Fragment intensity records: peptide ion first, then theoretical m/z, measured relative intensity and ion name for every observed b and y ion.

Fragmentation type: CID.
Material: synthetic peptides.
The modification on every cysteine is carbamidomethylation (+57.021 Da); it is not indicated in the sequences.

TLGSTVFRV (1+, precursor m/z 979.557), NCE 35
```text
* (272.160,1) <b3+>
* (274.187,4) <y2+>
* (359.193,11) <b4+>
* (421.256,97) <y3+>
* (460.240,46) <b5+>
* (520.324,108) <y4+>
* (559.309,90) <b6+>
* (621.372,82) <y5+>
* (706.377,29) <b7+>
* (708.404,70) <y6+>
* (765.425,133) <y7+>
* (862.478,999) <b8+>
* (878.509,118) <y8+>
```

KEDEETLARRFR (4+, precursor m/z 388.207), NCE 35
```text
* (161.597,1) <y2++>
* (175.119,17) <y1+>
* (187.090,9) <b3++>
* (212.135,1) <y4+++>
* (239.648,44) <y3++>
* (251.611,2) <b4++>
* (258.145,5) <b2+>
* (273.508,18) <y6+++>
* (307.191,945) <y7+++>
* (316.132,1) <b5++>
* (317.698,7) <y4++>
* (322.187,13) <y2+>
* (350.205,321) <y8+++>
* (353.217,55) <y5++>
* (358.180,13) <b9+++>
* (366.656,16) <b6++>
* (373.172,91) <b3+>
* (393.219,157) <y9+++>
* (409.759,84) <y6++>
* (410.214,47) <b10+++>
* (423.198,4) <b7++>
* (431.562,459) <y10+++>
* (458.717,3) <b8++>
* (459.237,3) <b11+++>
* (460.283,170) <y7++>
* (474.576,999) <y11+++>
* (478.288,80) <y3+>
* (502.214,20) <b4+>
* (524.804,64) <y8++>
* (589.325,47) <y9++>
* (631.257,23) <b5+>
* (634.390,4) <y4+>
* (646.839,20) <y10++>
* (688.352,1) <b11++>
* (705.427,1) <y5+>
* (732.305,1) <b6+>
* (916.426,1) <b8+>
```

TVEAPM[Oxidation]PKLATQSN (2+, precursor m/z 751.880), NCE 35
```text
* (220.093,34) <y2+>
* (330.166,186) <b3+>
* (348.151,52) <y3+>
* (381.211,4) <y7++>
* (401.203,246) <b4+>
* (429.738,3) <y8++>
* (449.199,104) <y4+>
* (492.265,2) <b9++>
* (498.256,13) <b5+>
* (503.255,32) <y9++>
* (520.236,62) <y5+>
* (527.784,12) <b10++>
* (551.782,605) <y10++>
* (578.308,130) <b11++>
* (587.300,402) <y11++>
* (633.320,183) <y6+>
* (642.337,337) <b12++>
* (645.291,223) <b6+>
* (651.822,393) <y12++>
* (685.853,671) <b13++>
* (701.356,24) <y13++>
* (742.344,11) <b7+>
* (761.415,9) <y7+>
* (858.468,459) <y8+>
* (870.439,33) <b8+>
* (983.523,171) <b9+>
* (1005.503,44) <y9+>
* (1054.560,395) <b10+>
* (1102.556,999) <y10+>
* (1155.608,240) <b11+>
* (1173.593,265) <y11+>
* (1283.666,273) <b12+>
* (1302.636,86) <y12+>
* (1370.698,17) <b13+>
* (1401.704,1) <y13+>
```

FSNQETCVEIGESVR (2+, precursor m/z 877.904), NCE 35
```text
* (274.187,32) <y2+>
* (349.151,20) <b3+>
* (361.219,215) <y3+>
* (395.209,4) <y7++>
* (477.209,50) <b4+>
* (490.262,100) <y4+>
* (547.283,999) <y5+>
* (575.282,16) <y10++>
* (606.252,103) <b5+>
* (660.367,480) <y6+>
* (703.833,36) <y12++>
* (707.299,64) <b6+>
* (760.854,96) <y13++>
* (789.410,619) <y7+>
* (804.370,35) <y14++>
* (867.330,31) <b7+>
* (888.479,213) <y8+>
* (966.399,151) <b8+>
* (1048.509,343) <y9+>
* (1095.441,160) <b9+>
* (1149.557,563) <y10+>
* (1208.525,373) <b10+>
* (1265.547,62) <b11+>
* (1278.599,221) <y11+>
* (1394.589,114) <b12+>
* (1406.658,59) <y12+>
* (1481.621,29) <b13+>
* (1520.701,8) <y13+>
* (1580.690,112) <b14+>
* (1607.733,17) <y14+>
```

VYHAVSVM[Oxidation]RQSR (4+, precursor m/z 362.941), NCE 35
```text
* (175.119,5) <y1+>
* (195.608,1) <y3++>
* (200.603,3) <b3++>
* (231.787,2) <y5+++>
* (236.121,5) <b4++>
* (262.151,3) <y2+>
* (263.139,6) <b2+>
* (264.810,5) <y6+++>
* (285.655,18) <b5++>
* (293.820,16) <y7+++>
* (326.843,4) <y8+++>
* (329.171,12) <b6++>
* (347.177,206) <y5++>
* (353.852,49) <b9+++>
* (378.706,4) <b7++>
* (390.210,6) <y3+>
* (396.208,95) <y10+++>
* (396.538,95) <b10+++>
* (396.711,95) <y6++>
* (400.198,21) <b3+>
* (425.549,4) <b11+++>
* (440.227,258) <y7++>
* (450.563,999) <y11+++>
* (471.235,31) <b4+>
* (489.761,24) <y8++>
* (525.280,109) <y9++>
* (530.274,1) <b9++>
* (546.311,1) <y4+>
* (570.303,5) <b5+>
* (593.809,1) <y10++>
* (594.303,1) <b10++>
* (657.336,3) <b6+>
* (693.346,1) <y5+>
* (756.404,1) <b7+>
* (792.414,1) <y6+>
```

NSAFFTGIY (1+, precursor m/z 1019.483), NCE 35
```text
* (295.165,2) <y2+>
* (352.187,3) <y3+>
* (420.188,14) <b4+>
* (453.234,15) <y4+>
* (567.256,46) <b5+>
* (600.303,71) <y5+>
* (668.304,75) <b6+>
* (725.325,132) <b7+>
* (747.371,49) <y6+>
* (818.408,14) <y7+>
* (838.409,999) <b8+>
* (905.440,8) <y8+>
```

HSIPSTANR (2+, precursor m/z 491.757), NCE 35
```text
* (175.119,31) <y1+>
* (218.121,1) <b4++>
* (225.098,373) <b2+>
* (289.162,17) <y2+>
* (312.161,4) <b6++>
* (323.169,22) <y6++>
* (338.182,262) <b3+>
* (360.199,14) <y3+>
* (379.711,8) <y7++>
* (423.227,7) <y8++>
* (435.235,15) <b4+>
* (461.247,34) <y4+>
* (522.267,7) <b5+>
* (548.279,23) <y5+>
* (623.315,5) <b6+>
* (645.331,999) <y6+>
* (694.352,8) <b7+>
* (758.416,287) <y7+>
* (808.395,11) <b8+>
* (845.448,185) <y8+>
```

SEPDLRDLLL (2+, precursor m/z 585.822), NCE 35
```text
* (217.082,34) <b2+>
* (245.186,21) <y2+>
* (314.135,2) <b3+>
* (315.203,1) <y5++>
* (358.270,3) <y3+>
* (407.190,1) <b7++>
* (429.162,3) <b4+>
* (429.258,3) <y7++>
* (463.733,16) <b8++>
* (473.297,5) <y4+>
* (477.785,999) <y8++>
* (520.275,325) <b9++>
* (542.246,12) <b5+>
* (542.306,12) <y9++>
* (629.398,12) <y5+>
* (698.347,14) <b6+>
* (742.482,15) <y6+>
* (813.374,6) <b7+>
* (857.509,6) <y7+>
* (926.458,52) <b8+>
* (954.562,127) <y8+>
* (1039.542,25) <b9+>
```

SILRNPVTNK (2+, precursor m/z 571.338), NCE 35
```text
* (201.123,61) <b2+>
* (261.156,187) <y2+>
* (314.207,15) <b3+>
* (341.206,25) <b6++>
* (362.203,398) <y3+>
* (390.740,14) <b7++>
* (414.738,11) <y7++>
* (441.264,47) <b8++>
* (461.272,28) <y4+>
* (470.309,173) <b4+>
* (471.280,220) <y8++>
* (498.285,50) <b9++>
* (527.822,37) <y9++>
* (558.325,185) <y5+>
* (584.352,297) <b5+>
* (672.367,95) <y6+>
* (681.404,66) <b6+>
* (780.473,999) <b7+>
* (828.469,52) <y7+>
* (881.520,488) <b8+>
* (941.553,112) <y8+>
* (995.563,269) <b9+>
* (1054.637,1) <y9+>
```

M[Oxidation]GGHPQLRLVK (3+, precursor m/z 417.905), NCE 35
```text
* (147.113,49) <y1+>
* (180.136,4) <y3++>
* (200.076,4) <b4++>
* (205.064,36) <b2+>
* (246.181,10) <y2+>
* (248.602,1) <b5++>
* (258.187,5) <y4++>
* (262.086,14) <b3+>
* (312.632,7) <b6++>
* (314.729,14) <y5++>
* (359.265,192) <y3+>
* (369.174,47) <b7++>
* (378.758,16) <y6++>
* (399.145,262) <b4+>
* (427.285,999) <y7++>
* (495.814,157) <y8++>
* (496.197,157) <b5+>
* (503.766,86) <b9++>
* (515.366,27) <y4+>
* (524.325,233) <y9++>
* (552.835,803) <y10++>
* (553.300,803) <b10++>
* (624.256,2) <b6+>
* (628.450,45) <y5+>
* (737.340,3) <b7+>
* (756.509,6) <y6+>
* (853.562,12) <y7+>
* (990.621,1) <y8+>
* (1006.525,1) <b9+>
```